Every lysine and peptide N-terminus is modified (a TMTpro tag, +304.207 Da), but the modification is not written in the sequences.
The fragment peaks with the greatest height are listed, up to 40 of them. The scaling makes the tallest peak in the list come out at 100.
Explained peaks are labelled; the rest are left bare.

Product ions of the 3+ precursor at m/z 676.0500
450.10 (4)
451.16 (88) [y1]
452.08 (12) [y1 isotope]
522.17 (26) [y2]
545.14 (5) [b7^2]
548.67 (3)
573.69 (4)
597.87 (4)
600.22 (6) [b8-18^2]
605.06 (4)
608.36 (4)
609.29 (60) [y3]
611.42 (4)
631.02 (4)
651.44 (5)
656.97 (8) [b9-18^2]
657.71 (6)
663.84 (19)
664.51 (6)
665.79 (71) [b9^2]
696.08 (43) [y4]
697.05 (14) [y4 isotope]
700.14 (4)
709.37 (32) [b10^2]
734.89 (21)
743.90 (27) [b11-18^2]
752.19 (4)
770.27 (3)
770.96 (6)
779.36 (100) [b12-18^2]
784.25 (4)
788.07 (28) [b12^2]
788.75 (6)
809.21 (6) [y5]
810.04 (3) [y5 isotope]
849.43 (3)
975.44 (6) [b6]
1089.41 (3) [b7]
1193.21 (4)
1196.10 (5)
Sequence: INVNTENQISSAK 0.99
Mods: only the fixed ones
Formula: C74[13C]14H150N20[15N]4O29
Calculated mass: 2025.1352 Da
Precursor error: -3.4 ppm
Intensity explained: 81%
Bonds covered: 7 of 12
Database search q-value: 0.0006
Stretches of unproven order: I1-E6

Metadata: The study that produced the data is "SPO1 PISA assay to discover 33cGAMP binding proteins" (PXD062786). The sample derives from Bacillus phage SPO1. The sample: material: phage-infected cell lysate; extract: soluble protein after heat treatment (PISA); multiplexed conditions: buffer control, 3′3′-cGAMP 200 µM, 3′3′-cGG 200 µM; heat gradient 48–58 °C. Protease: trypsin. Note that the data were acquired on Orbitrap Eclipse with CID fragmentation. Low-resolution MS/MS; allow 0.5 m/z on fragment masses.